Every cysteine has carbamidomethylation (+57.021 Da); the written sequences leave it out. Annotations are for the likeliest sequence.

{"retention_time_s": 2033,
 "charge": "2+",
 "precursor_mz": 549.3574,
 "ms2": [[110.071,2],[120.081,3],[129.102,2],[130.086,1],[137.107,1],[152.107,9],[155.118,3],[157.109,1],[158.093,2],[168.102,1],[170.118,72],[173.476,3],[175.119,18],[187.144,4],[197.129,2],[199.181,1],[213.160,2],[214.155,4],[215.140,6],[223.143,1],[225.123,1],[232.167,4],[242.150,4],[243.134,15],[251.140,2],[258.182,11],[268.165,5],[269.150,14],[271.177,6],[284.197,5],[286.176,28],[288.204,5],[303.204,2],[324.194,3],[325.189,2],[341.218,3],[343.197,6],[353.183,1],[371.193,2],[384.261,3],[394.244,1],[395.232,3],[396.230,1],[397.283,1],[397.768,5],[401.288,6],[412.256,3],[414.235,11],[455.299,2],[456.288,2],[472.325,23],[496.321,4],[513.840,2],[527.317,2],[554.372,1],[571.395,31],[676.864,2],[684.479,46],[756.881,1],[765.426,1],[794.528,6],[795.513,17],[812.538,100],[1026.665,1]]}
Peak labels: 175.119 [y1 +R], 288.204 [y2 +L], 401.288 [y3 +L], 472.325 [y4 +A], 571.395 [y5 +V], 684.479 [y6 +L], 812.538 [y7 +Q], 1026.665 [y8 +K[hydroxyisobutyryl]], 513.840 [y8(2+)], 286.176 [b2 +AK[hydroxyisobutyryl]], 414.235 [b3 +Q], 527.317 [b4 +L], 157.109 [y1-H2O], 158.093 [y1-NH3], 271.177 [y2-NH3], 384.261 [y3-NH3], 455.299 [y4-NH3], 554.372 [y5-NH3], 795.513 [y7-NH3], 268.165 [b2-H2O], 269.150 [b2-NH3], 396.230 [b3-H2O], 258.182 [a2], 213.160 [internal LV], 214.155 [internal QL-CO], 242.150 [internal QL], 284.197 [internal LVA], 341.218 [internal QLV], 343.197 [internal K[hydroxyisobutyryl]Q], 397.283 [internal LVAL], 412.256 [internal QLVA]
Candidate: AK[hydroxyisobutyryl]QLVALLR
Probability: 90%
PTMs: hydroxyisobutyrylation on K2
Elemental formula: C50H92N14O13
Monoisotopic mass: 1096.6968 Da
Bond coverage: 8 of 8
From protein: Epsin-1 (Epn1, Q80VP1)
Residues: 127-135
Species: Mus musculus
Measured neutral mass: 1096.700 Da

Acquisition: Organism of origin: Mus musculus. The study examines how lactate accumulating during the ischemia stage of ischemic stroke affects brain injury through protein lysine lactylation. Label-free proteome and lactylproteome profiling compared mouse ischemic cortex from sham mice, mice after 6 h ischemia, and mice after 1.5 h ischemia plus 24 h reperfusion, with three replicates per group. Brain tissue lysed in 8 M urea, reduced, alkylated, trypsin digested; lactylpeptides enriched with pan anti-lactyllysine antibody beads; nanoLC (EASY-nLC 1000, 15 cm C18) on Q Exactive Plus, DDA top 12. Digestion enzyme: trypsin. Measured on Q Exactive Plus (HCD).